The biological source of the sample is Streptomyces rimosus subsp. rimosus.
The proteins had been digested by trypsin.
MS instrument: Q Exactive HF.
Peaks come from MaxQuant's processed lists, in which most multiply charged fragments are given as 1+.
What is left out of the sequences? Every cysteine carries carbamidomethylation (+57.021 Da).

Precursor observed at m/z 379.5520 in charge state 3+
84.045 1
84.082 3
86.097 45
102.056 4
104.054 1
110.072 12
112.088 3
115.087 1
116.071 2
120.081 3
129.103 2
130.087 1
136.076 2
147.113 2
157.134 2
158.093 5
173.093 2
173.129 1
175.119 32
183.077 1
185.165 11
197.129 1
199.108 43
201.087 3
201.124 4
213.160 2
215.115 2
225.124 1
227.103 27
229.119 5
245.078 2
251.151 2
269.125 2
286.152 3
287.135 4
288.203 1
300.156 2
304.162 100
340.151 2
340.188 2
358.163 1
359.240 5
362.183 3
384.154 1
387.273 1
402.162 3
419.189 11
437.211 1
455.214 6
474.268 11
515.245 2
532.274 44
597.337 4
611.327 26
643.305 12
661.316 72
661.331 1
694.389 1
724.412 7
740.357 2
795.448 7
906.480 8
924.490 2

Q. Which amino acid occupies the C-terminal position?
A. R, that is, arginine.

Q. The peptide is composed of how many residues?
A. 10 amino acid residues.

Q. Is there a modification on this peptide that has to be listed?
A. None to report.

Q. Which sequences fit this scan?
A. LVEALHDALR - 99%

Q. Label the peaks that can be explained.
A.
- 86.097: immonium L/I
- 175.119: y1
- 611.327: y5
- 110.072: immonium H
- 474.268: y4
- 185.165: a2
- 906.480: y8-H2O
- 724.412: y6
- 795.448: y7
- 359.240: y3
- 158.093: y1-NH3
- 102.056: immonium E
- 112.088: immonium R-NH3
- 924.490: y8
- 300.156: internal-VEA
- 213.160: b2
- 84.045: immonium E-H2O
- 288.203: y2

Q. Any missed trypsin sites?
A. None present.